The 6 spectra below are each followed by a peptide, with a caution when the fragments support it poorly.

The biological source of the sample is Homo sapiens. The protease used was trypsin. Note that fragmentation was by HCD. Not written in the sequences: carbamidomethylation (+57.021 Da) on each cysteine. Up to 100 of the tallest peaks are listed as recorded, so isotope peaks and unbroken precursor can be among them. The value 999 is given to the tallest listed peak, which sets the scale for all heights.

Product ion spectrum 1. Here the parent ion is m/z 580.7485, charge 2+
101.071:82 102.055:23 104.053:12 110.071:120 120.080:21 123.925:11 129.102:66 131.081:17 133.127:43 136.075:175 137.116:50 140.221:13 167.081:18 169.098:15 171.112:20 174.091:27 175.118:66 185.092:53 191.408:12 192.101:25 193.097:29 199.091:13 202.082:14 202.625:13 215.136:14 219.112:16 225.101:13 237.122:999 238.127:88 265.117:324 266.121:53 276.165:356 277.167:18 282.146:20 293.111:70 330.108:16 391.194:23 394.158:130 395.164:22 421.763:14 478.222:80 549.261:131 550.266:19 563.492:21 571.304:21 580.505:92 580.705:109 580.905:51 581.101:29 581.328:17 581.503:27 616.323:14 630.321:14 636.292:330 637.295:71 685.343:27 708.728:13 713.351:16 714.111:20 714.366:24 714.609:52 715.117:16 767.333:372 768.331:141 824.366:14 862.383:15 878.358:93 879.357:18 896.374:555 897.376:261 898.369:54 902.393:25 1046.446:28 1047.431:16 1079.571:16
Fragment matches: 175.118: y(1) +R, 276.165: y(2) +T, 391.194: y(3) +D, 478.222: y(4) +S, 549.261: y(5) +A, 636.292: y(6) +S, 767.333: y(7) +M, 896.374: y(8) +E, 265.117: b(2) +TY, 394.158: b(3) +E, 878.358: y(8)-H2O, 237.122: a(2), 293.111: int(YE), 102.055: immonium E, 104.053: immonium M, 136.075: immonium Y, 238.127: a(2) M+1, 266.121: b(2) M+1, 277.167: y(2) M+1, 395.164: b(3) M+1, 550.266: y(5) M+1, 637.295: y(6) M+1, 768.331: y(7) M+1, 879.357: y(8)-H2O M+1, 897.376: y(8) M+1
Interpretation: TYEMSASDTR
Match probability: 0.99
PTMs: none; Precursor mass error: +0.8 ppm

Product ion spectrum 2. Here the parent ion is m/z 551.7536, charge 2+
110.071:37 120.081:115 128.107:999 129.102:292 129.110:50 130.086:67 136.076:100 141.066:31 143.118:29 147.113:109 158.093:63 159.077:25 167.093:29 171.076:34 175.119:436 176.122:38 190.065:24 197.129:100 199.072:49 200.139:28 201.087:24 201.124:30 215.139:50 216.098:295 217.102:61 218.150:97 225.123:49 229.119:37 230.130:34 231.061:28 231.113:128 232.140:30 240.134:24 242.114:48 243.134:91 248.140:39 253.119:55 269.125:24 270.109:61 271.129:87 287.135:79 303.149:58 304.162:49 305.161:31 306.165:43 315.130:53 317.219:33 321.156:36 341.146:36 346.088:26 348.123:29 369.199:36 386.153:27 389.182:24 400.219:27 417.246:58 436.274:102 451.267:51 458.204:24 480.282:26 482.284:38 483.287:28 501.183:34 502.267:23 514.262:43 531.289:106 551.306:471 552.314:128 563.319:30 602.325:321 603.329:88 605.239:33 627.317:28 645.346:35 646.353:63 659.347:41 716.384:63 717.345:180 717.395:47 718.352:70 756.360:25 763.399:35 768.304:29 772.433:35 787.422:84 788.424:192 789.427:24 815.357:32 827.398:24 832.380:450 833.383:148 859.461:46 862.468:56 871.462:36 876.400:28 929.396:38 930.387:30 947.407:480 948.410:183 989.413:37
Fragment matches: 175.119: y(1) +R, 304.162: y(2) +E, 417.246: y(3) +L, 531.289: y(4) +N, 602.325: y(5) +A, 832.380: y(7) +DD, 947.407: y(8) +D, 271.129: b(2) +(ac)-ID, 386.153: b(3) +D, 501.183: b(4) +D, 158.093: y(1)-NH3, 287.135: y(2)-NH3, 400.219: y(3)-NH3, 514.262: y(4)-NH3, 815.357: y(7)-NH3, 929.396: y(8)-H2O, 930.387: y(8)-NH3, 253.119: b(2)-H2O, 128.107: a(1), 243.134: a(2), 231.061: int(DD), 346.088: int(DDD), 129.110: a(1) M+1, 176.122: y(1) M+1, 603.329: y(5) M+1, 833.383: y(7) M+1, 948.410: y(8) M+1
Interpretation: (ac)-IDDDANLER
Match probability: 0.99
PTMs: acetylation on the N-terminus; Precursor mass error: -1.1 ppm

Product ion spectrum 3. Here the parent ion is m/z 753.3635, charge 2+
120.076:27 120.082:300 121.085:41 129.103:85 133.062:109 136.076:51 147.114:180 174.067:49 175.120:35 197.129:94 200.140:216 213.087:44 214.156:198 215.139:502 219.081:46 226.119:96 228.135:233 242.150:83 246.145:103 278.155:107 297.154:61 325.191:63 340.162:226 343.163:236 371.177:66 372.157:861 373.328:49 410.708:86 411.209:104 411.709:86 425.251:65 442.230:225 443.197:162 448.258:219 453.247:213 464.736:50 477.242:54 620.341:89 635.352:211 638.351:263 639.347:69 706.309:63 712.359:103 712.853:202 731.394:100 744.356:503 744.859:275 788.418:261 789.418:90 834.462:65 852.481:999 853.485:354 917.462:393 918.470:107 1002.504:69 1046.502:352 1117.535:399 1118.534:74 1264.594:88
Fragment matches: 147.114: y(1) +K, 278.155: y(2) +M, 448.258: y(4) +GL, 731.394: y(6) +PW, 788.418: y(7) +G, 917.462: y(8) +E, 1046.502: y(9) +E, 1117.535: y(10) +A, 1264.594: y(11) +M(ox), 242.150: b(2) +QL, 129.103: y(1)-H2O, 325.191: b(3)-CH4SO, 371.177: b(3)-H2O, 372.157: b(3)-NH3, 443.197: b(4)-NH3, 214.156: a(2), 744.356: prec-H2O(2+), 219.081: int(M(ox)A), 744.859: prec-H2O(2+) M+1, 789.418: y(7) M+1, 918.470: y(8) M+1, 1118.534: y(10) M+1
Interpretation: QLM(ox)AEEGPWGLMK
Match probability: 0.99
PTMs: oxidation on M3; Precursor mass error: +4.7 ppm

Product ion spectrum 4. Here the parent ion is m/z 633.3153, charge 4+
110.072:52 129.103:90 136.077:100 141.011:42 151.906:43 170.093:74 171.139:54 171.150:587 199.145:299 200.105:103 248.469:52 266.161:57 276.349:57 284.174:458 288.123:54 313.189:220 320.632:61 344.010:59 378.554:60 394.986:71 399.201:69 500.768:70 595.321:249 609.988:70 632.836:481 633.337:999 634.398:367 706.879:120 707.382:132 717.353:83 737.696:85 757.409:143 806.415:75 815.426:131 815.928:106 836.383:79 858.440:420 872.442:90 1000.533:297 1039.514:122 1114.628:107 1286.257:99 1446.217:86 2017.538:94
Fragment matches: 284.174: y(2) +HK, 399.201: y(3) +D, 200.105: y(3)(2+), 595.321: y(5) +PV, 1000.533: y(9), 500.768: y(9)(2+), 706.879: y(13)(2+), 757.409: y(14)(2+) +T, 858.440: y(16)(2+) +SD, 199.145: b(2) +VV, 313.189: b(3) +N, 129.103: y(1)-H2O, 266.161: y(2)-H2O, 806.415: y(15)-NH3(2+), 171.150: a(2), 288.123: int(DTA), 110.072: immonium H, 136.077: immonium Y, 707.382: y(13)(2+) M+1
Interpretation: VVNMN(deam)QQSDTADLLGGYKPVDHK
Match probability: 0.40
Runners-up: VVNMNQ(deam)QSDTADLLGGYKPVDHK (prob. 0.20); VVNMNQQ(deam)SDTADLLGGYKPVDHK (prob. 0.15); VVNMNQQSDTADLLGGYKPVDHK picked at isotope +1 (prob. 0.10); none of these (prob. 0.15)

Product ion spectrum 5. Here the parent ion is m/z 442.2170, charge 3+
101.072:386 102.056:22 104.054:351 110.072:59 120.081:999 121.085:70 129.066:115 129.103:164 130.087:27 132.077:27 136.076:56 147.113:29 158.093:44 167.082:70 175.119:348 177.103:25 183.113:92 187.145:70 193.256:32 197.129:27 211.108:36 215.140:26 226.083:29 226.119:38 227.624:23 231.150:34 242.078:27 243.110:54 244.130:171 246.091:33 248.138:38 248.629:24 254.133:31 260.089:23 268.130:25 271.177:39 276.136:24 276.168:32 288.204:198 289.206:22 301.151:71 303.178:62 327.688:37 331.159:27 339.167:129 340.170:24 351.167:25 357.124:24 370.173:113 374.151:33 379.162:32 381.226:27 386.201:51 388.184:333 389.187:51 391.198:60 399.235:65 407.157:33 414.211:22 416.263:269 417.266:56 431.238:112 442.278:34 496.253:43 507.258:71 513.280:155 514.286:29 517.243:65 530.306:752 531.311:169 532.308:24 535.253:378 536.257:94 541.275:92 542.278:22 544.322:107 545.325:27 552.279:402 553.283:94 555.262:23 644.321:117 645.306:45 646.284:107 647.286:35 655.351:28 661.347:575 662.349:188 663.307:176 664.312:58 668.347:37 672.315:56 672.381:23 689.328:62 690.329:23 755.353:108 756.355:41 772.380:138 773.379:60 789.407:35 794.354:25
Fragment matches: 175.119: y(1) +R, 288.204: y(2) +L, 416.263: y(3) +Q, 530.306: y(4) +N, 661.347: y(5) +M, 789.407: y(6) +Q, 244.130: b(2) +KD, 331.159: b(3) +S, 388.184: b(4) +G, 535.253: b(5) +F, 268.130: b(5)(2+), 663.307: b(6) +Q, 794.354: b(7) +M, 158.093: y(1)-NH3, 271.177: y(2)-NH3, 399.235: y(3)-NH3, 513.280: y(4)-NH3, 644.321: y(5)-NH3, 772.380: y(6)-NH3, 226.119: b(2)-H2O, 370.173: b(4)-H2O, 517.243: b(5)-H2O, 645.306: b(6)-H2O, 646.284: b(6)-NH3, 507.258: a(5), 242.078: int(DSG-H2O), 243.110: int(NQ), 246.091: int(MN), 248.138: int(FQ-CO), 260.089: int(DSG), 276.136: int(FQ), 374.151: int(QMN), 407.157: int(DSGF), 101.072: immonium Q, 104.054: immonium M, 120.081: immonium F, 121.085: immonium F M+1, 289.206: y(2) M+1, 389.187: b(4) M+1, 417.266: y(3) M+1, 514.286: y(4)-NH3 M+1, 531.311: y(4) M+1, 536.257: b(5) M+1, 647.286: b(6)-NH3 M+1, 662.349: y(5) M+1, 664.312: b(6) M+1, 773.379: y(6)-NH3 M+1
Interpretation: KDSGFQMNQLR picked at isotope +1
Match probability: 0.90
PTMs: none

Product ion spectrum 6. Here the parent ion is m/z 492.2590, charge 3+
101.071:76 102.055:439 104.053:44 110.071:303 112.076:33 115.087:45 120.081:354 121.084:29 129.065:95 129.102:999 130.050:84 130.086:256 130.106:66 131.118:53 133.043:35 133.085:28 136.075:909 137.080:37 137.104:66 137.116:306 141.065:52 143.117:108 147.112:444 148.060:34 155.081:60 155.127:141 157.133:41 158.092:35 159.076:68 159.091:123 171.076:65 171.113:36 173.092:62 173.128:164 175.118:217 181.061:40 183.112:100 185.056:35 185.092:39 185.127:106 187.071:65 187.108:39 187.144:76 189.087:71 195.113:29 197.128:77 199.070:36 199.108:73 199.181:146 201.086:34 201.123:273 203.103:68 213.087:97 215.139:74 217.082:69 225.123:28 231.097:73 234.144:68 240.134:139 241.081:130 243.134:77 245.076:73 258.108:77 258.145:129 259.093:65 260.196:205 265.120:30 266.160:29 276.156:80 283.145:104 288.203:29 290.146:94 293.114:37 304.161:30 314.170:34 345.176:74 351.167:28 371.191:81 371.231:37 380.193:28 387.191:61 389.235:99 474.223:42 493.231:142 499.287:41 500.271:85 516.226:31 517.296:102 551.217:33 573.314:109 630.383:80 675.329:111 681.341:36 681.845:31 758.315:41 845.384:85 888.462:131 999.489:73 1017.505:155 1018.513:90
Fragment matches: 147.112: y(1) +K, 260.196: y(2) +L, 389.235: y(3) +E, 517.296: y(4) +Q, 630.383: y(5) +I, 888.462: y(7) +EE, 1017.505: y(8) +E, 681.341: y(11)(2+) +SEK, 201.123: b(2) +LS, 845.384: b(7), 129.102: y(1)-H2O, 130.086: y(1)-NH3, 371.231: y(3)-H2O, 499.287: y(4)-H2O, 500.271: y(4)-NH3, 999.489: y(8)-H2O, 183.112: b(2)-H2O, 173.128: a(2), 345.176: int(SEK), 371.191: int(EIQ), 516.226: int(EKEE), 101.071: immonium Q, 102.055: immonium E, 130.106: y(1)-H2O M+1, 681.845: y(11)(2+) M+1, 1018.513: y(8) M+1
Interpretation: LSEKEEEIQELK
Match probability: 0.99
PTMs: none; Precursor mass error: -0.7 ppm